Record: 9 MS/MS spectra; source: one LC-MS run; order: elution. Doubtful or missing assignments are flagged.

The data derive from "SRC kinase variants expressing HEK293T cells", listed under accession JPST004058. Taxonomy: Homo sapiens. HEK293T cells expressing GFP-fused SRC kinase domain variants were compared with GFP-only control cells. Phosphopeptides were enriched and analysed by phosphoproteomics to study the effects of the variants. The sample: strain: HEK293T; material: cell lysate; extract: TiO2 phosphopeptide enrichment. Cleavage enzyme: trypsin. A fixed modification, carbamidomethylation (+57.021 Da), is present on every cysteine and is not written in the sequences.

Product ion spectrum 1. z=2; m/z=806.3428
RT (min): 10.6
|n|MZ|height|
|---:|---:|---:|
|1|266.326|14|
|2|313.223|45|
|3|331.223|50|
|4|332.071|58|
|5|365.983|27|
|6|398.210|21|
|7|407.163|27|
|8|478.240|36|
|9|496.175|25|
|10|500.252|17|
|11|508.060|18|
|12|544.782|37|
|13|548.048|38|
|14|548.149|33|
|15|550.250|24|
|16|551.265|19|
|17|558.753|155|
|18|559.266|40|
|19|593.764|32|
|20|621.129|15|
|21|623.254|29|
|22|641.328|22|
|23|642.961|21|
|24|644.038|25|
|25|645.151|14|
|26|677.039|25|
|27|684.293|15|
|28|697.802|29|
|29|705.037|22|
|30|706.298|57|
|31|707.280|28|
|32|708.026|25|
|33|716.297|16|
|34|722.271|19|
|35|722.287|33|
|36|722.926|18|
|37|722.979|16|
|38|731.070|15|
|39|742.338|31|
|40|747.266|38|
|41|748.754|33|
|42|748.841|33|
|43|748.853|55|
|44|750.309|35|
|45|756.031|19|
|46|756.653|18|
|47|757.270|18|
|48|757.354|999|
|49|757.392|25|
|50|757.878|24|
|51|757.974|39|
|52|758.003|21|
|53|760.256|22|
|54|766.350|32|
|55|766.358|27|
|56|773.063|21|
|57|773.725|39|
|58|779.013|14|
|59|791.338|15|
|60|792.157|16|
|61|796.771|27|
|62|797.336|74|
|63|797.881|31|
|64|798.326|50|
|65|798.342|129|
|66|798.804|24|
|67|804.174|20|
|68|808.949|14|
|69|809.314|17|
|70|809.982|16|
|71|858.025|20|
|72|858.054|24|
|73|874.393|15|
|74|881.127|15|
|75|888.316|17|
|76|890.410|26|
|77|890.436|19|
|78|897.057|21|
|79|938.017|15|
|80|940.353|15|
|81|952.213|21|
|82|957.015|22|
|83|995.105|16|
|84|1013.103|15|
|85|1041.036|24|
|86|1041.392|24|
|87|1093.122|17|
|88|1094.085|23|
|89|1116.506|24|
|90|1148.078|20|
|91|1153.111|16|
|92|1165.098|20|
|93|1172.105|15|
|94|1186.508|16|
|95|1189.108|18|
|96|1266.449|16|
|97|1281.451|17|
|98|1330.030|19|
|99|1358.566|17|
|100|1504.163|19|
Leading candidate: not identified

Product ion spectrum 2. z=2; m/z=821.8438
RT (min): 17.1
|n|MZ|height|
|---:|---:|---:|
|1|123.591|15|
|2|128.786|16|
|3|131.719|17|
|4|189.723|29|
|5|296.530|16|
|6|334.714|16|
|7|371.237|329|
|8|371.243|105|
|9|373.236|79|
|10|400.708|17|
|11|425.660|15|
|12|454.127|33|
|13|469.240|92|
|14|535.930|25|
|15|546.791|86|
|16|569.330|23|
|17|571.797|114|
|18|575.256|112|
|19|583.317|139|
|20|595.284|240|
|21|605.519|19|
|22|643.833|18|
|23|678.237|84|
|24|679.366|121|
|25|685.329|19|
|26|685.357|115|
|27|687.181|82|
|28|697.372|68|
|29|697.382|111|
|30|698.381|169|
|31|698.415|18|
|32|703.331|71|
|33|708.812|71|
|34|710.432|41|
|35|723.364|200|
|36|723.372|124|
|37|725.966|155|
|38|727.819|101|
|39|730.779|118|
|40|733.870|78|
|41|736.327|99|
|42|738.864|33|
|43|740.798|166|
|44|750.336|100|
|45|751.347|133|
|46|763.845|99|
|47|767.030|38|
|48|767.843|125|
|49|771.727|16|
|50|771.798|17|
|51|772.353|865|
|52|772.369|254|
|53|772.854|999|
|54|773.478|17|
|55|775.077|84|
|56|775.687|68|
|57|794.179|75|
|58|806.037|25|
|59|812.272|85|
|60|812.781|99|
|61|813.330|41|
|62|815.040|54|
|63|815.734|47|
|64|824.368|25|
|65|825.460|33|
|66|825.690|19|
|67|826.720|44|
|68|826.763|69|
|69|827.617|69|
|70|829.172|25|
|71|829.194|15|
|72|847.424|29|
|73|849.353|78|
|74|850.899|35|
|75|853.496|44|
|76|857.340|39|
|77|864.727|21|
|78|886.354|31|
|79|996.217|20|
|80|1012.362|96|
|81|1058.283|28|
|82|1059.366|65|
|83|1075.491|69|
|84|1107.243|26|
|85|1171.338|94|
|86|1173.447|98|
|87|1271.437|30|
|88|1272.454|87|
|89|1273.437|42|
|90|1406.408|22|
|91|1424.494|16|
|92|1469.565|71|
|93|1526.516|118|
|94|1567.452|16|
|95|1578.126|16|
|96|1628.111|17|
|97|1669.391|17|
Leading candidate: none found

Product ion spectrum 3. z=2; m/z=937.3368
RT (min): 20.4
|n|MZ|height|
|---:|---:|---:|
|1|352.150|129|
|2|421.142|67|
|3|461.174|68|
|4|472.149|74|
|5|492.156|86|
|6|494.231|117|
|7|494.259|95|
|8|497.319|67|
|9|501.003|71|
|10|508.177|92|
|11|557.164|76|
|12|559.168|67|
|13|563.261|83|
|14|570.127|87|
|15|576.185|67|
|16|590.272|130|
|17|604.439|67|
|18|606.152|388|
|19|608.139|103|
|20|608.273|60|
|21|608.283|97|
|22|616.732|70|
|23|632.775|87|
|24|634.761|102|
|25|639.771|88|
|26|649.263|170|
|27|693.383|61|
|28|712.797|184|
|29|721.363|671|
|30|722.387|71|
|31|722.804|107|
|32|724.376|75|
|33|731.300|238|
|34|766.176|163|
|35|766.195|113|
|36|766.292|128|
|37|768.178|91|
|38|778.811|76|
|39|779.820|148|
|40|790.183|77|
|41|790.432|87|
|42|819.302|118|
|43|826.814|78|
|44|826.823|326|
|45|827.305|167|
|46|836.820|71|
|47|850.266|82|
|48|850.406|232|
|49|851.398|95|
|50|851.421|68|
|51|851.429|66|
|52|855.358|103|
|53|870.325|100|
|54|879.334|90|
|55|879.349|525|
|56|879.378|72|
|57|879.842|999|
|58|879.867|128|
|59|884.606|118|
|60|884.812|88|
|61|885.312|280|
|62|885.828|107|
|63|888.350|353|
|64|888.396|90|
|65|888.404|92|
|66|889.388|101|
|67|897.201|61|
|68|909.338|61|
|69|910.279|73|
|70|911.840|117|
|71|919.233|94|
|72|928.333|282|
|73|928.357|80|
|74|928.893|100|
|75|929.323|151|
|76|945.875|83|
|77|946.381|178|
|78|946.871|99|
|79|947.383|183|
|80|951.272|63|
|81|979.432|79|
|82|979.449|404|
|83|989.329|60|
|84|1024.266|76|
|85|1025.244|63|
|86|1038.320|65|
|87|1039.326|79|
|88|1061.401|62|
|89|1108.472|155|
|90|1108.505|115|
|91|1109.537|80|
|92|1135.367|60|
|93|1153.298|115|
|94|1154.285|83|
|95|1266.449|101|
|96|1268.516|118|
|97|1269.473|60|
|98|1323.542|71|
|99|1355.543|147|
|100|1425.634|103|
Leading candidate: IDHQNIEEECSS[Phospho]MDS [0.85]; or IDHQNIEEECS[Phospho]SMDS [0.10]
Share of listed intensity explained: 31%
Protein match: WD repeat-containing protein 26 (WDR26, Q9H7D7)
Taxon: Homo sapiens
Marked peaks for the leading candidate:
606.15,y5
766.18,y6 +C
1024.27,y8 +EE
1153.30,y9 +E
494.23,b4
608.28,b5 +N
721.36,b6 +I
850.41,b7 +E
979.45,b8 +E
1108.51,b9 +E
1268.52,b10 +C
634.76,b10++
1355.54,b11 +S
827.31,b13++ +S[Phospho]M
884.81,b14++ +D
421.14,y4-H3PO4
508.18,y5-H3PO4
590.27,b5-H2O
712.80,b12-H3PO4++
888.35,p-H3PO4++
928.33,p-H2O++

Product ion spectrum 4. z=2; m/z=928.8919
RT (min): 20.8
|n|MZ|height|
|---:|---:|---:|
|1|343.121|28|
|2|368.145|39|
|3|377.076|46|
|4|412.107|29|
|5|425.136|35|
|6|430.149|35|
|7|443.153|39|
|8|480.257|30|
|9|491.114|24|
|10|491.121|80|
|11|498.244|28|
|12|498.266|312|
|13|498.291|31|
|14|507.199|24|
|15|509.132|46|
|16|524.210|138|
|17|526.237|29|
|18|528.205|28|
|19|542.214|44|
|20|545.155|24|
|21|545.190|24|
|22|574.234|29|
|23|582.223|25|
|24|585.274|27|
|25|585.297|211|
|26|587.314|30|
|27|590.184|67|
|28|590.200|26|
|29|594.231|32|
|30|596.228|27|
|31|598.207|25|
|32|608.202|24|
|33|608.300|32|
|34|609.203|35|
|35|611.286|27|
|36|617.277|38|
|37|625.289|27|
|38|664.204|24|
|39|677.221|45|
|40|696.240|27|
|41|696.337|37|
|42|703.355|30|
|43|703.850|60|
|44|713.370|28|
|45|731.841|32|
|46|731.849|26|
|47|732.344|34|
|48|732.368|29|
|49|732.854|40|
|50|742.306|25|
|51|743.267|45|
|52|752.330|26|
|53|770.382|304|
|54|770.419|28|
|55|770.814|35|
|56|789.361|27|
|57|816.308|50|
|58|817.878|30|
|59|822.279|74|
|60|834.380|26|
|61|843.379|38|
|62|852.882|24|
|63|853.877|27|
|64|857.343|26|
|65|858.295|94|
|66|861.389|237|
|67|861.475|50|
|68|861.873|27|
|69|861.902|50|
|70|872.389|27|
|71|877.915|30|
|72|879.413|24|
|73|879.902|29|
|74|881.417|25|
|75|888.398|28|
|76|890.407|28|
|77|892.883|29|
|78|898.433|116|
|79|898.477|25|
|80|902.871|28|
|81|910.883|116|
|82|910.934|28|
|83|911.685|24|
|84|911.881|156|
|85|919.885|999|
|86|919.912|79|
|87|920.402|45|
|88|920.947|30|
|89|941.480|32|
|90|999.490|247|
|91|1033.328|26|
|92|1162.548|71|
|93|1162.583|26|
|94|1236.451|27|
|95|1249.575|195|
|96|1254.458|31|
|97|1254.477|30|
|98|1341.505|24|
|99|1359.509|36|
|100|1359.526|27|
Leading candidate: NQEKY[Phospho]DKHMSEHTK as its M+2 isotope [0.40]
Marked peaks:
742.31,y11++
743.27,b5
858.30,b6 +D
1254.48,b9 +KHM
1341.51,b10 +S
861.87,y13-H2O++
1236.45,b9-H2O

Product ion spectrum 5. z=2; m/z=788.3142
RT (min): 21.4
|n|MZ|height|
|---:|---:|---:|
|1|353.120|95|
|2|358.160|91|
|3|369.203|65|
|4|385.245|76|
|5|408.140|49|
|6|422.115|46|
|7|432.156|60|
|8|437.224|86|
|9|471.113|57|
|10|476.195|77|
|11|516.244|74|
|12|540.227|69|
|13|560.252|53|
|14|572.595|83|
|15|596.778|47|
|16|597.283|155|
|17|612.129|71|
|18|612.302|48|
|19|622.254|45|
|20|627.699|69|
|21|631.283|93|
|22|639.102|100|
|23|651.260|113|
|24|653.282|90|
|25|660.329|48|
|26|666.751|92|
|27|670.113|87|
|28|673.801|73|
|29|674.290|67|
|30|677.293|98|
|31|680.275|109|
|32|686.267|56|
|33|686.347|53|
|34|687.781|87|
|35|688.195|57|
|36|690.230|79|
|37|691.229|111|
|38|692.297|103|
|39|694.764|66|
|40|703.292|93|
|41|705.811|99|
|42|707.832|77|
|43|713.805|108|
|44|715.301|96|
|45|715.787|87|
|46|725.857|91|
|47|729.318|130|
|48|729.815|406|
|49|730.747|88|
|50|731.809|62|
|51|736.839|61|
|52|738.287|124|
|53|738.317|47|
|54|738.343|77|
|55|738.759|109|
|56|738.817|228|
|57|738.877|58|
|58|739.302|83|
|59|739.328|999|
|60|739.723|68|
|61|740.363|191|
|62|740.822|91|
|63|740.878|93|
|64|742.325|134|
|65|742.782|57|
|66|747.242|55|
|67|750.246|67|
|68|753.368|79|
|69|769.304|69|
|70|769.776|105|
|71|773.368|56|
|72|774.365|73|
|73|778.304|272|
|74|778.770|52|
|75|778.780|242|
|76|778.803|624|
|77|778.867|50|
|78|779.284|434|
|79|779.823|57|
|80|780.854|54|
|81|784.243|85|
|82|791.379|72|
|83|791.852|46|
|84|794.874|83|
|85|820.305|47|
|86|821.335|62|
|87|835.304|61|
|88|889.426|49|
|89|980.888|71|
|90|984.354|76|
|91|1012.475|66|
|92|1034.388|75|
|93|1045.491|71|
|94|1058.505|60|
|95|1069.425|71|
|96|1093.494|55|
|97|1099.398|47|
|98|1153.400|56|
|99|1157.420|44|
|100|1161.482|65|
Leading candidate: EGEDSS[Phospho]VIHYDDK as its M+2 isotope [0.35]; or EGEDS[Phospho]SVIHYDDK as its M+2 isotope [0.30]
Marked peaks for the leading candidate:
540.23,y4
677.29,y5 +H
784.24,b7
1034.39,b9 +IH
1045.49,y9-H3PO4
673.80,y12-H3PO4++
686.27,b7-H3PO4
738.32,p-H3PO4++
778.30,p-H2O++
778.80,p-NH3++
738.82,p-H3PO4++ M+1

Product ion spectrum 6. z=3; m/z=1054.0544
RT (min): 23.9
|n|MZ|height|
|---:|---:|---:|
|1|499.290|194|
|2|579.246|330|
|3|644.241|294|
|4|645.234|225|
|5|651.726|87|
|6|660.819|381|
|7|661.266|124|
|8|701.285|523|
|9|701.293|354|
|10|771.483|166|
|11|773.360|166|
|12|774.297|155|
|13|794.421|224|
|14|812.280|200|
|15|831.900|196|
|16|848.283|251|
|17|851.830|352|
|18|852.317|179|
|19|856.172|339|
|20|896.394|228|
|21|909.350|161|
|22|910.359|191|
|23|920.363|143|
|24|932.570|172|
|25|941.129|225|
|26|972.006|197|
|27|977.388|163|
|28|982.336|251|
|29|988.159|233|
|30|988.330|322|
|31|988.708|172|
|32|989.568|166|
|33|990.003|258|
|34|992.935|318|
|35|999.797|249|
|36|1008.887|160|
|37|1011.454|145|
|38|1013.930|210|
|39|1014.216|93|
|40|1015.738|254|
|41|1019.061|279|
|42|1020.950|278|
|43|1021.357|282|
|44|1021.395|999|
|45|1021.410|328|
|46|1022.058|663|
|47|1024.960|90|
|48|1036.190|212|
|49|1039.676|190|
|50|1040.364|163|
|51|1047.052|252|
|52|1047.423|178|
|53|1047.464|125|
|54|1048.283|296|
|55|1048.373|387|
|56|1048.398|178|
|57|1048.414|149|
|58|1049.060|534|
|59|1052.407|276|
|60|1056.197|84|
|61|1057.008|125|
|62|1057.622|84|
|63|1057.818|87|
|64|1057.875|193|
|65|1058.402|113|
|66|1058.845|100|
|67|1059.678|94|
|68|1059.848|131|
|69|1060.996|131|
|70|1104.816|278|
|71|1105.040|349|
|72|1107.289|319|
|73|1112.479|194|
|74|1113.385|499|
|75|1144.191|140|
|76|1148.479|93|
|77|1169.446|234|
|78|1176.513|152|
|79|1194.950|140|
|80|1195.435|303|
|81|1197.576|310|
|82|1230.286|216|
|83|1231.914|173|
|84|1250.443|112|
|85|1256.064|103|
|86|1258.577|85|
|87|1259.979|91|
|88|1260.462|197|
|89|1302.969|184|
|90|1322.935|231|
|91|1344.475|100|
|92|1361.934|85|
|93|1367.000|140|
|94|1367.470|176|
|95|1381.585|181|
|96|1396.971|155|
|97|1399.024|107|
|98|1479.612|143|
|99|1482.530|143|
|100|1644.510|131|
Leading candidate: VVDY[Phospho]SQFQES[Phospho]DDADEDY[Phospho]GRDSGPPTK [0.20]; or VVDYS[Phospho]QFQES[Phospho]DDADEDY[Phospho]GRDSGPPTK [0.05]
Marked peaks for the leading candidate:
499.29,y5
579.25,y10++
701.29,y12++ +ED
851.83,y15++ +DAD
909.35,y16++ +D
1194.95,y20++
644.24,b5
1047.42,b8 +QFQ
1250.44,y21-NH3++
1322.94,b21-NH3++
1021.40,p-H3PO4+++
1048.37,p-NH3+++

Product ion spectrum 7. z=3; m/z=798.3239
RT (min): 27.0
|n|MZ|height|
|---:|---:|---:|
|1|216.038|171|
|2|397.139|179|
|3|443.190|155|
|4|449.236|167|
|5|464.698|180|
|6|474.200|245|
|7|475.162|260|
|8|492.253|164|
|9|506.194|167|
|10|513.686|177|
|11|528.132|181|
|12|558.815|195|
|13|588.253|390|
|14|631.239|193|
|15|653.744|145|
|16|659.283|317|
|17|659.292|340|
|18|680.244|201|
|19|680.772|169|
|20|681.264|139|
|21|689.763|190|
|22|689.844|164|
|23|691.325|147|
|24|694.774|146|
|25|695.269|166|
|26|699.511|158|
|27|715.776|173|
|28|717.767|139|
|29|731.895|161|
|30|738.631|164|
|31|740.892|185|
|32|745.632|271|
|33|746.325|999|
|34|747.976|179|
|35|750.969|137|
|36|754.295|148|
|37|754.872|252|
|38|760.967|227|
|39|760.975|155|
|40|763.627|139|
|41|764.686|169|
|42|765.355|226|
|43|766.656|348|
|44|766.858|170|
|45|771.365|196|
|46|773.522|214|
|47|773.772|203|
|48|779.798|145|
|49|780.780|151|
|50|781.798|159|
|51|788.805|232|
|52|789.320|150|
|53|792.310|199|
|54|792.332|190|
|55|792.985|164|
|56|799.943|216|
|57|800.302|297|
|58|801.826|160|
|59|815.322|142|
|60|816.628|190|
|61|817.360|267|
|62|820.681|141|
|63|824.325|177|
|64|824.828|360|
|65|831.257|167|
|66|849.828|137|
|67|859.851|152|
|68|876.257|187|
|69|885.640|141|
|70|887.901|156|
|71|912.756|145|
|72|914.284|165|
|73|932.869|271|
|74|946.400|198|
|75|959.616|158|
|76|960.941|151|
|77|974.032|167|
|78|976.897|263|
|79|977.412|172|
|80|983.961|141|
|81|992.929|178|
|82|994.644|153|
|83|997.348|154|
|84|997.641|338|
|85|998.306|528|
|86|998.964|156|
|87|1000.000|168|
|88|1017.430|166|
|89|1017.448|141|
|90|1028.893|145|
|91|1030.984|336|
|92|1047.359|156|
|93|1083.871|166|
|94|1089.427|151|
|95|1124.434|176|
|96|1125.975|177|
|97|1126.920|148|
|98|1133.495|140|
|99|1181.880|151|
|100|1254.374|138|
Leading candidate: AAGNESFRN[Deamidated]GQY[Phospho]AEASALY[Phospho]GR [0.75]
Marked peaks:
588.25,y4
659.29,y5 +A
746.33,y6 +S
817.36,y7 +A
946.40,y8 +E
1017.45,y9 +A
694.77,y11++ +QY[Phospho]
780.78,y13++ +N[Deamidated]G
750.97,y19+++
443.19,b5
1133.50,b11
788.81,b14++ +Y[Phospho]AE
824.33,b15++ +A
464.70,y8-H2O++
849.83,y14-H2O++
659.28,b7-H2O
680.24,b12-NH3++
715.78,b13-NH3++
779.80,b14-H2O++
815.32,b15-H2O++
792.33,p-H2O+++

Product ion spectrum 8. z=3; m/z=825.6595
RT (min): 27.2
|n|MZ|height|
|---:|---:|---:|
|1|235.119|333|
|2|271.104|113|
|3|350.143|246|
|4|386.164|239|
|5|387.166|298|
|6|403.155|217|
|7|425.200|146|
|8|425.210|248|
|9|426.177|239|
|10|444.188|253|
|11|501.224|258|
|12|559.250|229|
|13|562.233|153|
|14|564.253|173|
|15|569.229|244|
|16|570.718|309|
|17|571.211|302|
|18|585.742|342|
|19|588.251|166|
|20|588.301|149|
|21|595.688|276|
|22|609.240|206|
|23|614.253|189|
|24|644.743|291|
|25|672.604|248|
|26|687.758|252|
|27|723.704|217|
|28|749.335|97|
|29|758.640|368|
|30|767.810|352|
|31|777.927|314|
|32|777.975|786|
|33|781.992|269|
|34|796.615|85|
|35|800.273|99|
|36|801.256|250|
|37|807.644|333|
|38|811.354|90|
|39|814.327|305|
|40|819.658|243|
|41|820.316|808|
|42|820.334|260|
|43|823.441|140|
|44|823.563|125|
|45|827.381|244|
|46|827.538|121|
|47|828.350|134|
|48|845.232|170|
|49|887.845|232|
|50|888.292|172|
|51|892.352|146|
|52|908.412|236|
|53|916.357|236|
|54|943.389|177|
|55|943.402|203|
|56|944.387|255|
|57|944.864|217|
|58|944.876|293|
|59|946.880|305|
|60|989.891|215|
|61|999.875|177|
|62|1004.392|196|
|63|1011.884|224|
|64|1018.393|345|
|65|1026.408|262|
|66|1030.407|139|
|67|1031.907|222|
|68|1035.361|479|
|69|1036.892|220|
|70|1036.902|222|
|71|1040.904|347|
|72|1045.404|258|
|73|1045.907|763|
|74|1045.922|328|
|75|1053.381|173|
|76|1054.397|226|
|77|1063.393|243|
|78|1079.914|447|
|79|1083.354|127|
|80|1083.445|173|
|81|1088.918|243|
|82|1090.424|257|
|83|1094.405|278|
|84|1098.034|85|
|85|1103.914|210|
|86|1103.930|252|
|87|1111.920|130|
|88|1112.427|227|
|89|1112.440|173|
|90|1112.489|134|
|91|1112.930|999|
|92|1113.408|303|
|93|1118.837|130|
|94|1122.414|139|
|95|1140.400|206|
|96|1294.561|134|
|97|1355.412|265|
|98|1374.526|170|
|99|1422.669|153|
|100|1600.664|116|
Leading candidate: GSGPSGGSGGGANGTSFSY[Phospho]TFHGDPH [0.90]
Share of listed intensity explained: 27%
Protein match: DnaJ homolog subfamily B member 1 (DNAJB1, P25685)
Taxon: Homo sapiens
Marked peaks:
562.23,y5
1053.38,y8 +Y[Phospho]TF
1140.40,y9 +S
570.72,y9++
1374.53,y11 +SF
687.76,y11++
887.85,y16++
916.36,y17++ +G
944.86,y18++ +G
1045.40,y21++ +GGS
1088.92,y22++ +S
386.16,b5
943.39,b13
1054.40,b23++
1111.92,b24++ +D
235.12,y2-H2O
350.14,y3-H2O
1035.36,y8-H2O
1122.41,y9-H2O
1036.89,y21-NH3++
1079.91,y22-H2O++
569.23,b8-H2O
1083.45,b15-H2O
1045.91,b23-NH3++
819.66,p-H2O+++
1112.43,b24++ M+1

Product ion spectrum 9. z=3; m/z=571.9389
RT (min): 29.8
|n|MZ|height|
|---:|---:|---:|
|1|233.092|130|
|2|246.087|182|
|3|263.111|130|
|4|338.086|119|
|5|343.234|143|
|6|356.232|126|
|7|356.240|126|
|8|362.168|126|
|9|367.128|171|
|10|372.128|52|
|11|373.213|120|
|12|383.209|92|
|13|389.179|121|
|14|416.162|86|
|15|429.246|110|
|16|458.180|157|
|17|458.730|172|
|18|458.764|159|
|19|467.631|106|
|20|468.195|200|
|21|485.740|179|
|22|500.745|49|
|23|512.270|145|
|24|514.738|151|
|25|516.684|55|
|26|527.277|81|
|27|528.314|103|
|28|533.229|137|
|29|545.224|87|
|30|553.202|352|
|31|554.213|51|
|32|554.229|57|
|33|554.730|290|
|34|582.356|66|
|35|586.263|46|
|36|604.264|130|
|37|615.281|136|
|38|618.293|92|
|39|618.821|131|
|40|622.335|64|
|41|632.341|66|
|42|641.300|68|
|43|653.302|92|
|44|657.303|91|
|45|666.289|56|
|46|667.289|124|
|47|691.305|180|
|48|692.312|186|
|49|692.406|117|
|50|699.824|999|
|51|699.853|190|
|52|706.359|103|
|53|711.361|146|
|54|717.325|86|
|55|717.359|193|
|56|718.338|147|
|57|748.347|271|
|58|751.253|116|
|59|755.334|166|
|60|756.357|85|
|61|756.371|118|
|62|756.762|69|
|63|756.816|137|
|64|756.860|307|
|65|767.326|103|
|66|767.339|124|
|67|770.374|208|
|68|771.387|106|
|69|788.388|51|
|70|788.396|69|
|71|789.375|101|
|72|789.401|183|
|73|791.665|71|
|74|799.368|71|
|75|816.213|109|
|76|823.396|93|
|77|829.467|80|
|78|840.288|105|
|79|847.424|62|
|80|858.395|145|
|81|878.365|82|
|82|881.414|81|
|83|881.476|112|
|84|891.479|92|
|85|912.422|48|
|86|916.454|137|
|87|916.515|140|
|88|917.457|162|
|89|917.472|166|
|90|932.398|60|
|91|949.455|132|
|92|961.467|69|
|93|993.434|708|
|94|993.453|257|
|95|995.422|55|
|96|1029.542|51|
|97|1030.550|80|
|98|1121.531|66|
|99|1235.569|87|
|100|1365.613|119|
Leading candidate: AMIYNKPETIYY[Phospho]K [0.80]; or AMIYNKPETIY[Phospho]YK [0.20]
Protein match: Bromodomain-containing protein 7 (BRD7, Q9NPI1)
Taxon: Homo sapiens
Marked peaks for the leading candidate:
553.20,y3 +YY[Phospho]K
666.29,y4 +I
767.34,y5 +T
993.43,y7 +PE
1121.53,y8 +K
1235.57,y9 +N
618.29,y9++
699.82,y10++ +Y
756.36,y11++ +I
878.37,y6-H2O
691.31,y10-NH3++